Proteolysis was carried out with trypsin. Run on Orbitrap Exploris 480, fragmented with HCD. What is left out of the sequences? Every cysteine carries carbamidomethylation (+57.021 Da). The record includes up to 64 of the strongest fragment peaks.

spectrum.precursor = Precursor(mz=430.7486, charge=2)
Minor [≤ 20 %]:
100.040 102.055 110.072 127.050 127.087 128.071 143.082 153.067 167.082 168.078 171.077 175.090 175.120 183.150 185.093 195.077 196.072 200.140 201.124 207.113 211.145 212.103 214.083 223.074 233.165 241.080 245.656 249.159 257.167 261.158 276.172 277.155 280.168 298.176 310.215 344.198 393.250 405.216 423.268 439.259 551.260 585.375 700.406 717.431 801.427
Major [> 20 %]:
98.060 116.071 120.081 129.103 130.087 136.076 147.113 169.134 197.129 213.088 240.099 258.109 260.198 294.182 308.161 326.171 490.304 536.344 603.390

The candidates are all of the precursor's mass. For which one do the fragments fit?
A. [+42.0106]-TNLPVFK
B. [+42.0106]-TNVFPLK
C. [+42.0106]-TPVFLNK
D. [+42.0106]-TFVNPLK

A
The number of matched b and y ions is 8 for A, 5 for B, 3 for C and 3 for D.

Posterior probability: 90%
Fragment ions: 116.071 (a1+) | 120.081 (immonium F) | 129.103 (y1-H2O+) | 130.087 (y1-NH3+) | 147.113 (y1+) | 169.134 (PV-CO internal) | 183.150 (LP-CO internal) | 197.129 (PV internal) | 211.145 (LP internal) | 240.099 (b2-H2O+) | 241.080 (b2-NH3+) | 245.656 (y4++) | 258.109 (b2+) | 276.172 (y2-H2O+) | 277.155 (y2-NH3+) | 294.182 (y2+) | 310.215 (LPV internal) | 344.198 (PVF internal) | 393.250 (y3+) | 490.304 (y4+) | 603.390 (y5+) | 700.406 (y6-NH3+) | 717.431 (y6+)